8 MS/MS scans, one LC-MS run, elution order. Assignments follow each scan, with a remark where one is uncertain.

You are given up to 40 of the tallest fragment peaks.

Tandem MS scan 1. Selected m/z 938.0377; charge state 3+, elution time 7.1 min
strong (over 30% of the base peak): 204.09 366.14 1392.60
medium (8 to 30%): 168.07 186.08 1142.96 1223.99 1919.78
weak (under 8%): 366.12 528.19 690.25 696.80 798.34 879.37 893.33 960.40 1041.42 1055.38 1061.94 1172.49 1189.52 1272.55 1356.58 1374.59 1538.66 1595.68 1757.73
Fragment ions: no assignments
Top hit: not identified
Neutral mass: 2811.091 Da

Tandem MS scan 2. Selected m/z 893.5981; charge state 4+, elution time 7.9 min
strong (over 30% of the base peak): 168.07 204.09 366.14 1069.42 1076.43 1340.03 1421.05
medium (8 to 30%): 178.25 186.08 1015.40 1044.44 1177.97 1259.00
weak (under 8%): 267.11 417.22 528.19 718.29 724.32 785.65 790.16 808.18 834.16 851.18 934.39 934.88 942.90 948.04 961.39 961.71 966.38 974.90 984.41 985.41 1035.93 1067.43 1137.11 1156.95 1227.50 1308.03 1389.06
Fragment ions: 168.07 is ox HexNAc-2H2O; 186.08 is ox HexNAc-H2O; 204.09 is ox HexNAc; 267.11 is b2; 366.14 is ox HexHexNAc; 417.22 is y4; 528.19 is ox Hex2HexNAc; 724.32 is y6; 785.65 is Y2(3+); 974.90 is Y0(2+); 985.41 is y8; 1076.43 is Y1(2+); 1177.97 is Y2(2+); 1259.00 is Y3(2+); 1340.03 is Y4(2+); 1421.05 is Y5(2+)
Top hit: HEEGHM(ox)LN(HexNAc4Hex5)C(cam)TC(cam)FGQGR
Match probability: 0.90
Modified residues: oxidation on M6, an N-glycan of composition HexNAc4Hex5 on N8, carbamidomethylation on C9 and carbamidomethylation on C11
Intensity explained: 75%
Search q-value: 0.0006
Species: Homo sapiens
Neutral mass: 3570.363 Da

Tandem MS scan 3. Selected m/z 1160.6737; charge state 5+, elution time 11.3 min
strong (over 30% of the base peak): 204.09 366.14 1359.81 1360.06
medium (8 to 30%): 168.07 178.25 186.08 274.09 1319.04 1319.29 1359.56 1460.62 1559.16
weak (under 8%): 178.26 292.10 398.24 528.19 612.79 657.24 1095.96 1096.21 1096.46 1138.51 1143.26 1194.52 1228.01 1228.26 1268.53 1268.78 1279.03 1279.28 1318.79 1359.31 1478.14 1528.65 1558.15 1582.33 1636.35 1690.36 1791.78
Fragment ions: no assignments
Top hit: no peptide assigned
Neutral mass: 5798.332 Da

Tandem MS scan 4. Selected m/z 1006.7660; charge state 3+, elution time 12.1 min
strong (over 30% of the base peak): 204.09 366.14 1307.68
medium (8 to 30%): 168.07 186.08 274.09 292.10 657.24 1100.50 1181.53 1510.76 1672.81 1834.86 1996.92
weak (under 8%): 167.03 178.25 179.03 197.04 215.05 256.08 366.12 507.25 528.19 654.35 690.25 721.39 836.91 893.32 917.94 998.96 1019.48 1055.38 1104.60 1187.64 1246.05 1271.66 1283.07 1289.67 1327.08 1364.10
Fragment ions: 168.07 is ox HexNAc-2H2O; 186.08 is ox HexNAc-H2O; 204.09 is ox HexNAc; 274.09 is ox NeuAc-H2O; 292.10 is ox NeuAc; 366.14 is ox HexHexNAc; 507.25 is y5; 528.19 is ox Hex2HexNAc; 654.35 is Y1(2+); 657.24 is ox HexHexNAcNeuAc; 721.39 is y7; 836.91 is Y3(2+); 917.94 is Y4(2+); 998.96 is Y5(2+); 1104.60 is Y0; 1307.68 is Y1; 1510.76 is Y2; 1672.81 is Y3; 1834.86 is Y4; 1996.92 is Y5
Top hit: GLN(HexNAc4Hex5NeuAc1)VTLSSTGR
Match probability: 0.90
Modified residues: an N-glycan of composition HexNAc4Hex5NeuAc1 on N3
Intensity explained: 84%
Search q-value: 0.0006
Neutral mass: 3017.276 Da

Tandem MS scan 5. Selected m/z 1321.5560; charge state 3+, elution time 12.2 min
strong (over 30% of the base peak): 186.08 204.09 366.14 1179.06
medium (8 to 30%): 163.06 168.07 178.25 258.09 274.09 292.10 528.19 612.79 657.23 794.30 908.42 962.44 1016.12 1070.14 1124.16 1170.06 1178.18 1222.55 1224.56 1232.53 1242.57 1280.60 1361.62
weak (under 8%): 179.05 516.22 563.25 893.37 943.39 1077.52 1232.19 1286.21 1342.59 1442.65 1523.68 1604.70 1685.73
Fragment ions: no assignments
Top hit: no confident match
Neutral mass: 3961.646 Da

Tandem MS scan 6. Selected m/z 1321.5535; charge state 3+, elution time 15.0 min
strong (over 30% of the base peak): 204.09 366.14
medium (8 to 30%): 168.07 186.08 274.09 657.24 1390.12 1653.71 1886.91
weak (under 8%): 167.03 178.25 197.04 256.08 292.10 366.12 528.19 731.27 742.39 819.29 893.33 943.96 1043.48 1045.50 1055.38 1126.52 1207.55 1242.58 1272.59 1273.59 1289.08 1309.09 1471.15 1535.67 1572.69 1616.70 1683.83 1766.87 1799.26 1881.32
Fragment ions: 168.07 is ox HexNAc-2H2O; 186.08 is ox HexNAc-H2O; 204.09 is ox HexNAc; 274.09 is ox NeuAc-H2O; 292.10 is ox NeuAc; 366.14 is ox HexHexNAc; 528.19 is ox Hex2HexNAc; 657.24 is ox HexHexNAcNeuAc; 742.39 is y5; 943.96 is Y1(2+); 1043.48 is y8; 1045.50 is Y2(2+); 1126.52 is Y3(2+); 1207.55 is Y4(2+); 1272.59 is y10; 1273.59 is y10 isotope; 1683.83 is Y0; 1886.91 is Y1
Top hit: LAN(HexNAc5Hex6NeuAc1)LTQGEDQYYLR
Match probability: 0.90
Modified residues: an N-glycan of composition HexNAc5Hex6NeuAc1 on N3
Intensity explained: 84%
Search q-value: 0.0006
Species: Homo sapiens
Neutral mass: 3961.639 Da

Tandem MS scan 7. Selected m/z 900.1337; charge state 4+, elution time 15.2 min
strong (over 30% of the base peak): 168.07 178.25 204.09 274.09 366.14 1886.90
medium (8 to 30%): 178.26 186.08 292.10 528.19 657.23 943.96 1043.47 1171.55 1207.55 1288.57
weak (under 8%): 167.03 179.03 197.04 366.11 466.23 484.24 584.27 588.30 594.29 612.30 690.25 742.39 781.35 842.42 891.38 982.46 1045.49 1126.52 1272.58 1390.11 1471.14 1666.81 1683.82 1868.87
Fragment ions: 168.07 is ox HexNAc-2H2O; 186.08 is ox HexNAc-H2O; 204.09 is ox HexNAc; 274.09 is ox NeuAc-H2O; 292.10 is ox NeuAc; 366.14 is ox HexHexNAc; 528.19 is ox Hex2HexNAc; 657.23 is ox HexHexNAcNeuAc; 742.39 is y5; 842.42 is Y0(2+); 943.96 is Y1(2+); 1043.47 is y8; 1045.49 is Y2(2+); 1126.52 is Y3(2+); 1171.55 is y9; 1207.55 is Y4(2+); 1272.58 is y10; 1288.57 is Y5(2+); 1683.82 is Y0; 1886.90 is Y1
Top hit: LAN(HexNAc4Hex5NeuAc1)LTQGEDQYYLR
Match probability: 0.90
Modified residues: an N-glycan of composition HexNAc4Hex5NeuAc1 on N3
Intensity explained: 78%
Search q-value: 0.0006
Species: Homo sapiens
Neutral mass: 3596.506 Da

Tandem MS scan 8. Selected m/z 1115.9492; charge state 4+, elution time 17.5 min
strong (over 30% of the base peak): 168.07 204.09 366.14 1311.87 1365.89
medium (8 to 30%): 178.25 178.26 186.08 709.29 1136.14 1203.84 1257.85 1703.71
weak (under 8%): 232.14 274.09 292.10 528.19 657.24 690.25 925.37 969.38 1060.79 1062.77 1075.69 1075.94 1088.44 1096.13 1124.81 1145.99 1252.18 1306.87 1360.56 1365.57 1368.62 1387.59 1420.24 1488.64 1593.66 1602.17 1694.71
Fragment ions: no assignments
Top hit: no peptide assigned
Neutral mass: 4459.768 Da

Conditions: The sample derives from Homo sapiens. Peptides were produced with trypsin as the protease. Instrument: Orbitrap Fusion Lumos; fragmentation: HCD.